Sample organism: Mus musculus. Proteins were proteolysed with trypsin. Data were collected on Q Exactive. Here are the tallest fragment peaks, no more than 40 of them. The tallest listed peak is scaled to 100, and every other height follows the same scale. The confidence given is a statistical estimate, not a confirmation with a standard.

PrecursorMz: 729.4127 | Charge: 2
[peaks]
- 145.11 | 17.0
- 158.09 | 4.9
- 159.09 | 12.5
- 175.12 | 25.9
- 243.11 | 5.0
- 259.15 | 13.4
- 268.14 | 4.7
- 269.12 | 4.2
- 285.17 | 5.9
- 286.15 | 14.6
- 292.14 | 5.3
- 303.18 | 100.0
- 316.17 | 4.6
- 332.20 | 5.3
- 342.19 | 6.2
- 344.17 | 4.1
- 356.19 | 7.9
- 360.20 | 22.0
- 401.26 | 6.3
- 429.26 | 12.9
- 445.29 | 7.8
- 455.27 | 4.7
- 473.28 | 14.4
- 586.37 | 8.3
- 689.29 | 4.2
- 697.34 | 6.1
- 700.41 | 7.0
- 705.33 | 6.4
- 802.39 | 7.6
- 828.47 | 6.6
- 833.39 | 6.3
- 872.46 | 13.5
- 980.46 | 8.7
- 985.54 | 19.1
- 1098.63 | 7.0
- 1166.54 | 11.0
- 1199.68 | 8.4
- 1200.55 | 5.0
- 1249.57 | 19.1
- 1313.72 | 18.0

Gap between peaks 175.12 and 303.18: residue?
With a residue mass of 128.06, glutamine (Q) matches the gap of 128.06.

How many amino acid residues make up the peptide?
The peptide is 11 residues long.

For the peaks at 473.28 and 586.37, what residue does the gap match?
Gap 113.09: leucine or isoleucine (L/I), residue mass 113.08.

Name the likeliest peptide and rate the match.
[iTRAQ4plex]-NTILNQLVDQR
Confidence in the match: very high
Other candidates: none in contention

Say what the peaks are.
175.12 = y1 | 303.18 = y2 | 872.46 = y7 | 985.54 = y8 | 1098.63 = y9 | 1199.68 = y10 | 259.15 = b1 | 360.20 = b2 | 473.28 = b3 | 586.37 = b4 | 700.41 = b5 | 828.47 = b6 | 158.09 = y1-17 | 285.17 = y2-18 | 286.15 = y2-17 | 342.19 = b2-18 | 455.27 = b3-18 | 332.20 = a2 | 445.29 = a3 | 243.11 = int. NQ | 356.19 = int. LNQ | 145.11 = intact tag

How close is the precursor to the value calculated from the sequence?
We calculate m/z 729.4133, so the error is -0.8 ppm.

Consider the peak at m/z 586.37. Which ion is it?
Peak at m/z 586.37, assigned b4: the first 4 residues (NTIL), charge 1+.

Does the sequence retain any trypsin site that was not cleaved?
None were missed.